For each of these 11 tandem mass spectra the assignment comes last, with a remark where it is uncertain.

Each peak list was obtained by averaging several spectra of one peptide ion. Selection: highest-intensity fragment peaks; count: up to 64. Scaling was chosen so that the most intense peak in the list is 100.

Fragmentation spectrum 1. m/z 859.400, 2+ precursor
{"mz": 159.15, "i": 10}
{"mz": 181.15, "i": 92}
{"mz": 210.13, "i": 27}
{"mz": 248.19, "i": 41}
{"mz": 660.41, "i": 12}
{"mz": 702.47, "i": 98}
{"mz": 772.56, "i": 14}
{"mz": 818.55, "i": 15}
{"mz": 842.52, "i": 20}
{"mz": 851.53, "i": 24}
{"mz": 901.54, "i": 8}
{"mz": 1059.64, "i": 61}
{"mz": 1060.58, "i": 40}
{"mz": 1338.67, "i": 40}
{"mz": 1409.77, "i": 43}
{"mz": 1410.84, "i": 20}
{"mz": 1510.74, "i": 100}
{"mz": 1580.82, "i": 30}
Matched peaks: 702.47 y6, 1059.64 y9 +LED, 1580.82 y14, 772.56 b7, 901.54 b8 +E, 660.41 y11-H2O^2+, 181.15 a2, 159.15 W immonium, 1060.58 y9 isotope
Peptide call: HATAYDLEDWNGVAR [90%]

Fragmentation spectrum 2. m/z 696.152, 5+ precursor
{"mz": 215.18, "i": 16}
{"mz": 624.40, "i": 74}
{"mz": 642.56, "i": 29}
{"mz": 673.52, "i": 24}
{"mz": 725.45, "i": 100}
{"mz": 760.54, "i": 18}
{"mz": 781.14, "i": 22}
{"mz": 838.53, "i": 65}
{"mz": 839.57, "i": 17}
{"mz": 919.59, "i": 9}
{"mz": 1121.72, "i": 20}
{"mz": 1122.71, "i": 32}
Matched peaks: 624.40 y5, 725.45 y6 +T, 838.53 y7 +L, 1121.72 y10 +ALV, 760.54 b7, 919.59 y8-H2O, 839.57 y7 isotope
Peptide call: ISPVSYLLVDGIPHEDHMNHTALVLTC(cam)TSTR [60%]

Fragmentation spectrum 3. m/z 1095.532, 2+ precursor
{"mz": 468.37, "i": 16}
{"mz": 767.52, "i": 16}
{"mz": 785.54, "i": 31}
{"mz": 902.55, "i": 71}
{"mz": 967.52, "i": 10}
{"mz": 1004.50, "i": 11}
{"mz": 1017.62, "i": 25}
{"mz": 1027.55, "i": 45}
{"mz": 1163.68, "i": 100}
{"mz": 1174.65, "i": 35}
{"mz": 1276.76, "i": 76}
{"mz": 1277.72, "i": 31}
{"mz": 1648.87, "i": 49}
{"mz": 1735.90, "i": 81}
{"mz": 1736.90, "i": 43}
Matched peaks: 902.55 y9, 1163.68 y11 +FN, 1276.76 y12 +L, 1648.87 y15 +DQE, 1735.90 y16 +S, 785.54 b7, 1027.55 b9 +EL, 1174.65 b10 +F, 767.52 b7-H2O or y14^2+, 1277.72 y12 isotope, 1736.90 y16 isotope
Peptide call: GLFHSDQELFNGGSQDALVR [90%]

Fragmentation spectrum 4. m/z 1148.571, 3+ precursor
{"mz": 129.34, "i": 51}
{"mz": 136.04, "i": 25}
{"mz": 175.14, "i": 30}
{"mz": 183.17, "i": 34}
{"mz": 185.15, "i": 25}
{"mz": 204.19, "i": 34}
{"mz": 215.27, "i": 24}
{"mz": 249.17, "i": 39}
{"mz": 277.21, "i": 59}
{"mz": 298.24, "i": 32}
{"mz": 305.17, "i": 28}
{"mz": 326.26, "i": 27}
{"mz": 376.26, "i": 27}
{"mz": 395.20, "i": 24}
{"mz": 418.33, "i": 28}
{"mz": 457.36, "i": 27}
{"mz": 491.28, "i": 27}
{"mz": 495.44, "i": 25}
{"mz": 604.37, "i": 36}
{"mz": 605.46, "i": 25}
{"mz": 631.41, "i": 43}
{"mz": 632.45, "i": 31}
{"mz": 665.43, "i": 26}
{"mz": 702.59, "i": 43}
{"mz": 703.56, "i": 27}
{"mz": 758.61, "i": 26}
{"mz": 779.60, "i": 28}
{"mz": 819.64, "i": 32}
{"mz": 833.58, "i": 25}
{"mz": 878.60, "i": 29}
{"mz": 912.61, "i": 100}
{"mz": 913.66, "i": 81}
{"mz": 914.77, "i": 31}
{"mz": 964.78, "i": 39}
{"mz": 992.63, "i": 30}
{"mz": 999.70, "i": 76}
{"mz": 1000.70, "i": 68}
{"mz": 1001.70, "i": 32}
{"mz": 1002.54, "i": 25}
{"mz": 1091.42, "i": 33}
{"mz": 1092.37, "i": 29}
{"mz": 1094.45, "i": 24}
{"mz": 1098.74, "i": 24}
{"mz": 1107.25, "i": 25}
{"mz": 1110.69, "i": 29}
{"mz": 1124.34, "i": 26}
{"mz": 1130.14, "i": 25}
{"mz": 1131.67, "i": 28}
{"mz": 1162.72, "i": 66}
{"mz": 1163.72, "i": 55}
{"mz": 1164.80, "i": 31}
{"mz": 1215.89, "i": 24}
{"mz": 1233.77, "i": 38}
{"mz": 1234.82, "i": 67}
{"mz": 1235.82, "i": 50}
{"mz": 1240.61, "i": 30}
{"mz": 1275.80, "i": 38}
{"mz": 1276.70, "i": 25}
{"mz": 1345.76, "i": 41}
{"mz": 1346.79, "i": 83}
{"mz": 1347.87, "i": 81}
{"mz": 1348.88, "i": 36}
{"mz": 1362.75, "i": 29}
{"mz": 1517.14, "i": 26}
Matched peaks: 204.19 y2 +GK, 305.17 y3 +T, 418.33 y4 +L, 631.41 y7 +GGV, 702.59 y8 +A, 912.61 y10 +PL, 999.70 y11 +S, 1162.72 y12 +Y, 1233.77 y13 +A, 1346.79 y14 +L, 277.21 b2 +FE, 376.26 b3 +V, 491.28 b4 +D, 604.37 b5 +L, 964.78 b16^2+, 249.17 a2, 136.04 Y immonium, 1163.72 y12 isotope, 1347.87 y14 isotope
Peptide call: FEVDLVEVC(cam)HPN(deam)NC(cam)NVGLLAYSPLAGGVLTGK [55%]; alternatively FEVDLVEVC(cam)HPNN(deam)C(cam)NVGLLAYSPLAGGVLTGK [20%]; alternatively FEVDLVEVC(cam)HPNNC(cam)N(deam)VGLLAYSPLAGGVLTGK [20%]

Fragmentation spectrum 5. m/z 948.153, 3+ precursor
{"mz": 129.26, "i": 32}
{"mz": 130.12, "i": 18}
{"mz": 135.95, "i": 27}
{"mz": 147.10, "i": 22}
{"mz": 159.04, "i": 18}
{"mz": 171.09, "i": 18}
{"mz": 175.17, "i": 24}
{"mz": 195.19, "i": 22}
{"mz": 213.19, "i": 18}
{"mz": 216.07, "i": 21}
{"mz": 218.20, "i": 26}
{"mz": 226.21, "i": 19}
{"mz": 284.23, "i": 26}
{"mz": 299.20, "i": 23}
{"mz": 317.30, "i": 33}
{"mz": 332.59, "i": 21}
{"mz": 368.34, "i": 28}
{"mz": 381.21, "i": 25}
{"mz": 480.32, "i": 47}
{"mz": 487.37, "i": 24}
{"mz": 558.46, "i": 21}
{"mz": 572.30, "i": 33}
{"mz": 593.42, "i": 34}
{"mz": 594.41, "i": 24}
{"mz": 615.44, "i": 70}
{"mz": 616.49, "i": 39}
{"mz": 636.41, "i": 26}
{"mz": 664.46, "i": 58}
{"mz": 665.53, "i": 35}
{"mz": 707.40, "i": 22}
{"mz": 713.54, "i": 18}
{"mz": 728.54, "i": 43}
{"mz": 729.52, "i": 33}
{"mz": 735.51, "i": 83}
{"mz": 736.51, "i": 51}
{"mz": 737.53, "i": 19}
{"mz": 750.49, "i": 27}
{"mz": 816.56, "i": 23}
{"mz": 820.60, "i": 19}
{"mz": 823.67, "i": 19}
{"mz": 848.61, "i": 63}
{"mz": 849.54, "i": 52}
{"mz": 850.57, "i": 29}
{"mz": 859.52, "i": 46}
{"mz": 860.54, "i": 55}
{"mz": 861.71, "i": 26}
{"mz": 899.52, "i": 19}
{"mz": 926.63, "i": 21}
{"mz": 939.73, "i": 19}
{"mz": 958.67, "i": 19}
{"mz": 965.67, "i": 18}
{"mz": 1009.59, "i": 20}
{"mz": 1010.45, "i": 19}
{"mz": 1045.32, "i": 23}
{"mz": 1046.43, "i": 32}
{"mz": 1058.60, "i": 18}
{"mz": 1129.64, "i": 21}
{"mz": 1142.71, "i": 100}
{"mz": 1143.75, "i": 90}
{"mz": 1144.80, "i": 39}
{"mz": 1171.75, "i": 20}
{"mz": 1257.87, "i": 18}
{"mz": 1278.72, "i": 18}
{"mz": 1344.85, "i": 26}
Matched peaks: 147.10 y1 +K, 218.20 y2 +A, 317.30 y3 +V, 487.37 y5 +GL, 558.46 y6 +A, 615.44 y7 +G, 728.54 y8 +I, 859.52 y9 +M, 958.67 y10 +V, 1142.71 y12 +PS, 1257.87 y13 +N(deam), 1344.85 y14 +S, 195.19 b2 +HG, 381.21 b4 +SV, 480.32 b5 +V, 593.42 b6 +L, 664.46 b7 +A, 735.51 b8 +A, 368.34 b8^2+, 848.61 b9 +I, 899.52 b18^2+, 129.26 y1-H2O, 636.41 a7, 820.60 a9, 736.51 b8 isotope, 1143.75 y12 isotope
Peptide call: HGSVVLAAIC(cam)SSTNTSN(deam)PSVMIGAGLVAK [55%]; alternatively HGSVVLAAIC(cam)SSTN(deam)TSNPSVMIGAGLVAK [40%]

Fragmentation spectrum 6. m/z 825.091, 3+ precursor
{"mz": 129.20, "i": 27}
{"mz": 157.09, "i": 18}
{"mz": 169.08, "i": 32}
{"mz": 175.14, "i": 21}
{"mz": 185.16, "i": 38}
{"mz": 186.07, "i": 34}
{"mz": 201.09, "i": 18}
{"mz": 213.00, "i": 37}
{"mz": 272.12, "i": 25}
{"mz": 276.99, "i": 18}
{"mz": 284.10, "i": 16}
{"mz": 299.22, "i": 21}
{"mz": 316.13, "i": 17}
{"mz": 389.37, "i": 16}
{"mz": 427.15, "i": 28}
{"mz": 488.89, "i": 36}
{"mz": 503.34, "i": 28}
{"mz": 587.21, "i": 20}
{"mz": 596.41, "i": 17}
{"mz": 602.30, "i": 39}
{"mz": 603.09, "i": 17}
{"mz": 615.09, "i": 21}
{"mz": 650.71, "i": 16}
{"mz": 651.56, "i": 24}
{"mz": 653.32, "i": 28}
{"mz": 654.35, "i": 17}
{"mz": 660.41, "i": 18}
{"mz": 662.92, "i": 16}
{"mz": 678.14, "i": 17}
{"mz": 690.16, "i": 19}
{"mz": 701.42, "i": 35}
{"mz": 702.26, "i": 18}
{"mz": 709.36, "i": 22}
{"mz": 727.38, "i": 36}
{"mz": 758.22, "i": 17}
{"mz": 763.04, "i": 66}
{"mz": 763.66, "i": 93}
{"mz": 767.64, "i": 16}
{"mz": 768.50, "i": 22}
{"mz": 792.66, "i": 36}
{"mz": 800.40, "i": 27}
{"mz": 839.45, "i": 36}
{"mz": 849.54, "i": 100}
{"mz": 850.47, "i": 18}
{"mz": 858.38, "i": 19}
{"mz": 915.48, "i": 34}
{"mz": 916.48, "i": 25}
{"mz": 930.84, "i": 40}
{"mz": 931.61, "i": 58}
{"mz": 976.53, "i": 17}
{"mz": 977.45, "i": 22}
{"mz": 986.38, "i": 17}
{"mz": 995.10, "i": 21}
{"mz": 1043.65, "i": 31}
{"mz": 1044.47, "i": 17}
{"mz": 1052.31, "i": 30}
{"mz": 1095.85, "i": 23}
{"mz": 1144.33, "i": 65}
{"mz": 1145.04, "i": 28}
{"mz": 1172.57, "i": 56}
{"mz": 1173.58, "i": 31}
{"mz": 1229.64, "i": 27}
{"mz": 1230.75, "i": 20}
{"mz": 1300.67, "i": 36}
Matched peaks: 175.14 y1 +R, 272.12 y2 +P, 596.41 y5 +PQV, 653.32 y6 +G, 839.45 y8 +SV, 976.53 y9 +H, 488.89 y9^2+, 1172.57 y11 +PV, 1229.64 y12 +G, 1300.67 y13 +A, 650.71 y13^2+, 792.66 y16^2+ +GLL, 849.54 y18^2+ +GG, 995.10 y20^2+ +QY, 1144.33 y23^2+ +PSN(deam), 651.56 b14^2+, 157.09 y1-H2O, 169.08 b2-NH3, 758.22 b7-H2O, 763.66 y23^3+ or y15^2+, 1052.31 b22^2+ or y21^2+, 1230.75 y12 isotope
Peptide call: GQPSN(deam)QYGGGLLAGPVHSVGPQVPR [65%]; alternatively GQPSNQ(deam)YGGGLLAGPVHSVGPQVPR [20%]; alternatively GQ(deam)PSNQYGGGLLAGPVHSVGPQVPR [10%]

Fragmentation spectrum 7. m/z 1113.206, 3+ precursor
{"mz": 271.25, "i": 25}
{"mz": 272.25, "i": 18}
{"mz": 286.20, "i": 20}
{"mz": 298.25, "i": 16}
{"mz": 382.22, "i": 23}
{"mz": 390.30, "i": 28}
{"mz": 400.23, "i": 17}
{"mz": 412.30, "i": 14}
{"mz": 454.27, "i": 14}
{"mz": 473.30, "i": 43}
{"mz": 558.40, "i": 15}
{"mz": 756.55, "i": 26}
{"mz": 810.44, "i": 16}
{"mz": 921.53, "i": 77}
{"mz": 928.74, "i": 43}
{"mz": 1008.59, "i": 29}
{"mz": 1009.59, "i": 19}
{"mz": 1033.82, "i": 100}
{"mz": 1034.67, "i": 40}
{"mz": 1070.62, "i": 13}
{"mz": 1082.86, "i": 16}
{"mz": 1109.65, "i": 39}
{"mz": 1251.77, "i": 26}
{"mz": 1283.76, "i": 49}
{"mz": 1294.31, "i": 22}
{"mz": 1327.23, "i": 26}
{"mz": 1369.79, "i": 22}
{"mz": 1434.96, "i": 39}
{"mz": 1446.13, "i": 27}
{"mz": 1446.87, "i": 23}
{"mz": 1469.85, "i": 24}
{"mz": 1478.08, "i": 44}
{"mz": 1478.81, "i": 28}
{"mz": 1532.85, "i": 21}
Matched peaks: 390.30 y4, 921.53 y9, 1008.59 y10 +S, 1109.65 y11 +T, 1532.85 y14 +YIM(ox), 928.74 y16^2+ +HW, 1033.82 y18^2+ +PI, 1478.08 y27^2+, 558.40 b6, 810.44 b16^2+, 454.27 b5-NH3, 1369.79 y13 or b14, 1009.59 y10 isotope
Peptide call: LAAQSSESPSNTVPIHWYIM(ox)TSPFTDAATAK [90%]

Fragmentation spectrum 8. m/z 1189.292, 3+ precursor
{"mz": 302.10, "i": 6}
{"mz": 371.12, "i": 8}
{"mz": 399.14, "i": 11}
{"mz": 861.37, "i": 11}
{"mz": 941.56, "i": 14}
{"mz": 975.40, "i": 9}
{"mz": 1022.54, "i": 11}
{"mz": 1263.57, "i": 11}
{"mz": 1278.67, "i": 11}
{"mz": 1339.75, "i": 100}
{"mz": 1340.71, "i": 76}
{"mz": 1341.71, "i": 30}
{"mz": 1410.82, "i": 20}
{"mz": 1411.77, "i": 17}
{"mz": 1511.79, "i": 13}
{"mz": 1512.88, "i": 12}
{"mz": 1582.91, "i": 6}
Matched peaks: 941.56 y8, 1339.75 y12, 1410.82 y13 +A, 1511.79 y14 +T, 1582.91 y15 +A, 399.14 y3-NH3, 1022.54 y19^2+ or y9-H2O, 1263.57 b12 or b24^2+, 1340.71 y12 isotope, 1411.77 y13 isotope, 1512.88 y14 isotope
Peptide call: HVLAELPPDSFGPYIISM(ox)ATAPSDVLAVELLQR [60%]

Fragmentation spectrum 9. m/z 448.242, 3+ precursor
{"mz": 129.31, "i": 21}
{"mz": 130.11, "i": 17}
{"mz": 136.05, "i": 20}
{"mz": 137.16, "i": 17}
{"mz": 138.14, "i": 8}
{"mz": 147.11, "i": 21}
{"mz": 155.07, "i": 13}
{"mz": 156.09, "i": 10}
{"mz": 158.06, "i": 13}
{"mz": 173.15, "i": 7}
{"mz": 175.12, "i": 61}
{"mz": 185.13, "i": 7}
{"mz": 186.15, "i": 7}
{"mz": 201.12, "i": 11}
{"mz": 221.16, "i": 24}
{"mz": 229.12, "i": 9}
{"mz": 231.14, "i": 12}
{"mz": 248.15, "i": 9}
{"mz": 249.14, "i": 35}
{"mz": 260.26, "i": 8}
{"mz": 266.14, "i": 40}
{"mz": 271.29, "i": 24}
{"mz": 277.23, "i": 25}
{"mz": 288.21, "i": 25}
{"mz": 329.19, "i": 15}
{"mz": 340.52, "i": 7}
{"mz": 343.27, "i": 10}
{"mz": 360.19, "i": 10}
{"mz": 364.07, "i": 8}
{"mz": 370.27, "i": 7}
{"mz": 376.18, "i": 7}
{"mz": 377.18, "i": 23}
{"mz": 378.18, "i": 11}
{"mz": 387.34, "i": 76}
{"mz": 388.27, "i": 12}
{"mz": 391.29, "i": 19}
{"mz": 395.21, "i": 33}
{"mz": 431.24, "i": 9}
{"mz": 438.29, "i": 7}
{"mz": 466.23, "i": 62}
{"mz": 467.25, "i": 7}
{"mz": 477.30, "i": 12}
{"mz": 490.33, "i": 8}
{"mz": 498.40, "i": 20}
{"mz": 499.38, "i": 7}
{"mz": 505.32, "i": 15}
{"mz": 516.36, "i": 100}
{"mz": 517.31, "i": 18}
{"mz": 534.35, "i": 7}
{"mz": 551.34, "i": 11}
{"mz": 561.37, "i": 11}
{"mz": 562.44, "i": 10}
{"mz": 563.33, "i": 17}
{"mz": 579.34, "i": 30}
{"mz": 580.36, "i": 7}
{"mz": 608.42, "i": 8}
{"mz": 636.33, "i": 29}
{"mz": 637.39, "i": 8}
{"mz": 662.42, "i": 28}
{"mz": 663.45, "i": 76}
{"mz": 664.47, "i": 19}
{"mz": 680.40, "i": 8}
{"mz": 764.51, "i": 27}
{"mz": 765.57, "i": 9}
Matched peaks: 175.12 y1 +R, 288.21 y2 +I, 387.34 y3 +V, 516.36 y4 +E, 663.45 y5 +F, 764.51 y6 +T, 266.14 b2 +HQ, 395.21 b3 +E, 466.23 b4 +A, 579.34 b5 +L, 680.40 b6 +T, 370.27 y3-NH3, 248.15 b2-H2O, 249.14 b2-NH3, 377.18 b3-H2O, 662.42 b6-H2O, 438.29 a4, 388.27 y3 isotope, 467.25 b4 isotope, 517.31 y4 isotope, 580.36 b5 isotope, 664.47 y5 isotope, 765.57 y6 isotope
Peptide call: HQEALTFEVIR [99%]

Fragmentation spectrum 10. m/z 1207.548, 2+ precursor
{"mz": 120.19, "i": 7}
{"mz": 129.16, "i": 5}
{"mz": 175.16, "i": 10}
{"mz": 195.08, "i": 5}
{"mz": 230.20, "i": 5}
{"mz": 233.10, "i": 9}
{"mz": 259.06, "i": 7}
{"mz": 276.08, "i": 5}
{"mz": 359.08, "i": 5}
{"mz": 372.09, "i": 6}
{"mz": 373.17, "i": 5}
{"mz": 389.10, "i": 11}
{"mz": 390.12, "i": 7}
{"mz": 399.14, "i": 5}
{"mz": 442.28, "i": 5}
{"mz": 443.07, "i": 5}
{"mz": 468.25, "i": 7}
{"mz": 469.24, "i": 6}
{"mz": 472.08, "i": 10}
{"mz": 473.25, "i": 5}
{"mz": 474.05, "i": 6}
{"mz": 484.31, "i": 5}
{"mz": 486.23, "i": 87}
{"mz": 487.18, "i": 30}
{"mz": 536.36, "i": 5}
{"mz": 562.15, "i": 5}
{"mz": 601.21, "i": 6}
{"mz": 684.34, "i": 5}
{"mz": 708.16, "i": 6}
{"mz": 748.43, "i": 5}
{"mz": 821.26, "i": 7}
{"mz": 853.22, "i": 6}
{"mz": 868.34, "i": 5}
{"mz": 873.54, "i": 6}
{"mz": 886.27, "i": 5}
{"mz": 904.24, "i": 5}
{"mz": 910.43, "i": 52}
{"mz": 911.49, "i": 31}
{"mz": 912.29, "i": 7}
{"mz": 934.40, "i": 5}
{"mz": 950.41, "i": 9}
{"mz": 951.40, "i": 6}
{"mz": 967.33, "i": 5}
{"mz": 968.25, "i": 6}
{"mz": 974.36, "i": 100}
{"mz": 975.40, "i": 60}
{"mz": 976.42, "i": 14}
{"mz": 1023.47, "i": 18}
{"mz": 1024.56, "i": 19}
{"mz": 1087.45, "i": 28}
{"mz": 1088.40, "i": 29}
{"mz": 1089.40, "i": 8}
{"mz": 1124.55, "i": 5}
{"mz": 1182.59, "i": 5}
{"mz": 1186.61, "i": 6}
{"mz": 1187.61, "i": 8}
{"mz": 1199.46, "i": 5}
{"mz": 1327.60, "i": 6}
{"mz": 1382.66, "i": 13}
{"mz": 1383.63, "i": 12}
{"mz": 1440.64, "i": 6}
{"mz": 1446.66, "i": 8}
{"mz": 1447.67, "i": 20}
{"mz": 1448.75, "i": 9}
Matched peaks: 175.16 y1 +R, 389.10 y3 +TL, 486.23 y4 +P, 601.21 y5 +D, 748.43 y6 +M(ox), 974.36 y8 +PE, 1087.45 y9 +I, 1186.61 y10 +V, 1446.66 y12 +PY, 390.12 b3 +FLQ(deam), 968.25 b8, 1327.60 b11 +PYV, 1440.64 b12 +I, 468.25 y4-H2O, 372.09 b3-H2O, 950.41 b8-H2O, 233.10 a2, 487.18 y4 isotope, 975.40 y8 isotope
Peptide call: FLQ(deam)M(ox)SDDNPYVIPEM(ox)DPTLR [55%]; alternatively FLQM(ox)SDDN(deam)PYVIPEM(ox)DPTLR [40%]

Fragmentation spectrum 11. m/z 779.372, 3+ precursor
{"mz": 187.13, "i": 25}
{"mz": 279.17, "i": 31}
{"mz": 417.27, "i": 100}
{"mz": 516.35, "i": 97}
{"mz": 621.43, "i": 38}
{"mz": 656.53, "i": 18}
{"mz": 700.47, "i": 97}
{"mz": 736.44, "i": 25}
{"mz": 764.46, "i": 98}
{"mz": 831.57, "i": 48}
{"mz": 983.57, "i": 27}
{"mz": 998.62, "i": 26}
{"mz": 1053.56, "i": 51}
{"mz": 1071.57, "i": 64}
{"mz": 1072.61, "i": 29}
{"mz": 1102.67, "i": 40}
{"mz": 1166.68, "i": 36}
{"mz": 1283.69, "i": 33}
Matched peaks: 417.27 y4, 516.35 y5 +V, 764.46 y7 +TM(ox), 1053.56 y10 +ASM, 1166.68 y11 +L, 1071.57 b10, 1283.69 b12 +VL, 1072.61 b10 isotope
Peptide call: GDYDGALEHLVLASMTM(ox)VANGR [75%]; alternatively GDYDGALEHLVLASM(ox)TMVANGR [15%]

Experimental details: Species: Zea mays. The technique used to fragment the peptides was HCD. Low-resolution MS/MS; allow 0.5 m/z on fragment masses.